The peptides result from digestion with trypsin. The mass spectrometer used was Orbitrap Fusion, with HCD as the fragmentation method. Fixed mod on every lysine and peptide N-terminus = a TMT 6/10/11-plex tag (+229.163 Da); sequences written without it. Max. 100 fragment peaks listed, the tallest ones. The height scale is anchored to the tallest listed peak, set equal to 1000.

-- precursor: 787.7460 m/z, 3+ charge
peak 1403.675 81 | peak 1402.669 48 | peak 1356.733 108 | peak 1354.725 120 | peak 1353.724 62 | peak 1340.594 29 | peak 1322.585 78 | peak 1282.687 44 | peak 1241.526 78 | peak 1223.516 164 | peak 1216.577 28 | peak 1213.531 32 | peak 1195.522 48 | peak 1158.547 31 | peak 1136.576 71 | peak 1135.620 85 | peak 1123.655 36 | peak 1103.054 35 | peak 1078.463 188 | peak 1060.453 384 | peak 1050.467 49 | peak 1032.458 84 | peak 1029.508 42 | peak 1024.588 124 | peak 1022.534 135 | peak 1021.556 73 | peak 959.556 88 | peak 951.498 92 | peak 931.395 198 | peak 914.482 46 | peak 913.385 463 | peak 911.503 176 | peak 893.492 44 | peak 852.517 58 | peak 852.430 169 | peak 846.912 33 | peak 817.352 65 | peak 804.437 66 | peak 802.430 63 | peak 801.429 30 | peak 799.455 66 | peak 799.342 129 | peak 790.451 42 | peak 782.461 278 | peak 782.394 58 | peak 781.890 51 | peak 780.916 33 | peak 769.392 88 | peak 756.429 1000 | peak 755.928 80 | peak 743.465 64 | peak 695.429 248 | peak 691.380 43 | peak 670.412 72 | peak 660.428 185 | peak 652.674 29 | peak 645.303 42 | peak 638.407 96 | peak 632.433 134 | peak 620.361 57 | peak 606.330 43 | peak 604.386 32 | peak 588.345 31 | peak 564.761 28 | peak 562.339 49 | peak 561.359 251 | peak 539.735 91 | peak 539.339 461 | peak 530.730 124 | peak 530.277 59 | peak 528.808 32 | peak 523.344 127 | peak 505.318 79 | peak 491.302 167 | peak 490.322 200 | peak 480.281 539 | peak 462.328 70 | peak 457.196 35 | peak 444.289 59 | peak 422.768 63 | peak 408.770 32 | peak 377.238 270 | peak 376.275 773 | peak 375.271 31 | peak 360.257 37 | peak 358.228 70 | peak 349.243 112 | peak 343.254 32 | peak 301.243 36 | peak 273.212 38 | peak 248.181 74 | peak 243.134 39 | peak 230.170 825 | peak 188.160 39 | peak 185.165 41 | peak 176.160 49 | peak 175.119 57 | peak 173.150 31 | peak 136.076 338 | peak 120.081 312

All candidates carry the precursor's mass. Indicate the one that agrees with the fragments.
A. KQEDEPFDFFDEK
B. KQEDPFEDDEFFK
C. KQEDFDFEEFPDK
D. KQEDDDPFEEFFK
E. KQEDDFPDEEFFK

KQEDPFEDDEFFK, option B. The b and y ions that match come to 8 for A, 13 for B, 7 for C, 9 for D and 9 for E.

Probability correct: 99%
Peak labels: 120.08 Imm-F; 230.17 tag ion; 349.24 b2-H2O^2; 376.28 y1; 422.77 b3^2; 480.28 b4^2; 523.34 y2; 528.81 b5^2; 670.41 y3; 781.89 b9^2; 782.39 b9^2 isotope; 799.46 y4; 914.48 y5; 959.56 b4; 1029.51 y6; 1158.55 y7; 1402.67 y9; 1403.68 y9 isotope
Probably co-isolated: QGDDGDNFYVIESGVYK/3 at m/z 788.73, with 530.28 b3; 539.34 y2; 638.41 y3; 645.30 b4; 695.43 y4; 782.46 y5; 817.35 b6; 911.50 y6; 931.40 b7; 1024.59 y7; 1078.46 b8; 1123.66 y8; 1241.53 b9; 1340.59 b10